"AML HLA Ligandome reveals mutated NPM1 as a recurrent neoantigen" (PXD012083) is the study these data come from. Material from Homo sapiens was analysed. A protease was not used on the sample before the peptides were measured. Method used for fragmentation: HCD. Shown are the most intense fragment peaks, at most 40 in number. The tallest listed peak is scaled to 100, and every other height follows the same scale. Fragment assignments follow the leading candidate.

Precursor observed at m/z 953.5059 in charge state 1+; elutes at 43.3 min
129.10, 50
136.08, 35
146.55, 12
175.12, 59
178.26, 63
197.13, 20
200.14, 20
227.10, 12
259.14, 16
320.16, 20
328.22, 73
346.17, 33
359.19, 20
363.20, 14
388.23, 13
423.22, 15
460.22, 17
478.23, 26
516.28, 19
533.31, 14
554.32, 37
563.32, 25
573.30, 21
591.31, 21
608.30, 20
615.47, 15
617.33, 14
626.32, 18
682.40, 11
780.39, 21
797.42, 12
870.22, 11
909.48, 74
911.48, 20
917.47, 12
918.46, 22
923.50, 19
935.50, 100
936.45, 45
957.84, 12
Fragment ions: 175.12 = y1 | 363.20 = y3 | 533.31 = y5 | 797.42 = y7 | 320.16 = b3 | 478.23 = b5 | 591.31 = b6 | 516.28 = y5-17 | 617.33 = y6-17 | 780.39 = y7-17 | 460.22 = b5-18 | 573.30 = b6-18 | 129.10 = a2 | 563.32 = a6 | 935.50 = precursor-18 | 359.19 = int. TGLS | 136.08 = Imm-Y
First choice: GVYTGLSTR
Estimated confidence: almost certain, 99%
Formula: C41H68N12O14; Precursor error: +0.9 ppm; Explained intensity: 45%; Backbone bonds with an ion: 6 of 8; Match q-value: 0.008; Source protein: High affinity immunoglobulin epsilon receptor subunit gamma (FCER1G, P30273); Neutral mass: 952.499 Da